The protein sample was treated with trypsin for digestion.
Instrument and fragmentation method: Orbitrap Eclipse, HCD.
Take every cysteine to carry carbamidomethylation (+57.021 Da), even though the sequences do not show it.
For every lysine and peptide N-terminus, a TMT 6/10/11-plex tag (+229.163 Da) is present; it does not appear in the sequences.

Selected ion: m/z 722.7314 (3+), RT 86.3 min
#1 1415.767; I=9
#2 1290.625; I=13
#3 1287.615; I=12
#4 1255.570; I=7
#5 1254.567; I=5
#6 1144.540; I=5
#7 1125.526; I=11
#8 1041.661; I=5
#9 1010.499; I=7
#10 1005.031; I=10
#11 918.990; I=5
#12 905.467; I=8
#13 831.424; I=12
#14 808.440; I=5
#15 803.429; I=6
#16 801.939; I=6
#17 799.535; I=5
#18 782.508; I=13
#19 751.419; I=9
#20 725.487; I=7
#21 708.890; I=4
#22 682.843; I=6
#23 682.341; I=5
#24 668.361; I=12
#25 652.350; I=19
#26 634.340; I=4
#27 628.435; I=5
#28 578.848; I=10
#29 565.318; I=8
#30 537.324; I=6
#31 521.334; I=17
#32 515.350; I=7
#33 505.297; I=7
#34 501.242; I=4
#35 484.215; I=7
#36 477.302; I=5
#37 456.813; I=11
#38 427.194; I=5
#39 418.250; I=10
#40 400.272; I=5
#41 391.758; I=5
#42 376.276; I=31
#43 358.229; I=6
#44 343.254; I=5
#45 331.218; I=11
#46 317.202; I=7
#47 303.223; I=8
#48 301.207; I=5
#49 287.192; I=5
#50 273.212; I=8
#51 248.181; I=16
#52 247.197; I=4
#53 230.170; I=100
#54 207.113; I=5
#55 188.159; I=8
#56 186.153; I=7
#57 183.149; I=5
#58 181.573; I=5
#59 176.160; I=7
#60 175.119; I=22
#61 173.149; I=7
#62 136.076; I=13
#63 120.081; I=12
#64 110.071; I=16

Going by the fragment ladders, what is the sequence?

The precursor sits at m/z 722.7314 with charge 3+, so the neutral mass is 2165.172 Da.

Starting from water plus a proton (19.018), the y series reads from the C-terminus:
y1 376.276: +357.258 = K(+229.16)
y? 799.535: +423.259 = residues not identified by this step
y? 1041.661: +242.126 = a gap (could be E + L/I, in either order)
y? 1415.767: +374.106 = residues not identified by this step
Going from the last y ion to the whole peptide (MH+): 750.41 = residues not identified by this step

The b series goes from the N-terminus, and its starting value is a proton (1.007):
b1 331.218: +330.211 = T with the terminal +229.16
b2 418.250: +87.032 = S
b3 565.318: +147.068 = F
b4 652.350: +87.032 = S
b5 751.419: +99.069 = V
b6 808.440: +57.021 = G
b8 1010.499: +202.059 = a gap (could be A + M, or D + S, in either order)
b9 1125.526: +115.027 = D
b10 1254.567: +129.041 = E

Across the two ladders, b 1254.567 to the complement of y 799.535: 113.08 = L/I

Together the steps give TSFSVG(202.059 Da)DEL(423.259 Da)K, with each open stretch written as its mass. L is written for L/I.

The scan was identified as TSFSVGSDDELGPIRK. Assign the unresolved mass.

Gap 202.059 -> SD (202.059)
Gap 423.259 -> GPIR (423.259)
The peptide's calculated mass is 2165.173 Da.

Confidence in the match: confident
Fragment annotation: [(230.170, "intact tag"), (376.276, "y(1)"), (652.350, "b(4)"), (521.334, "y(7)^2"), (782.508, "y(5)-NH3"), (120.081, "immonium F"), (331.218, "b(1)"), (1125.526, "b(9)"), (456.813, "y(6)^2"), (418.250, "b(2)"), (578.848, "y(8)^2"), (751.419, "b(5)"), (1415.767, "y(11)"), (565.318, "b(3)"), (303.223, "a(1)"), (1255.570, "b(10)+i"), (725.487, "y(4)-NH3"), (1010.499, "b(8)"), (515.350, "y(2)-NH3"), (537.324, "a(3)"), (1254.567, "b(10)"), (1041.661, "y(7)"), (799.535, "y(5)"), (391.758, "y(5)-NH3^2"), (628.435, "y(3)-NH3"), (808.440, "b(6)"), (400.272, "y(5)^2"), (634.340, "b(4)-H2O")]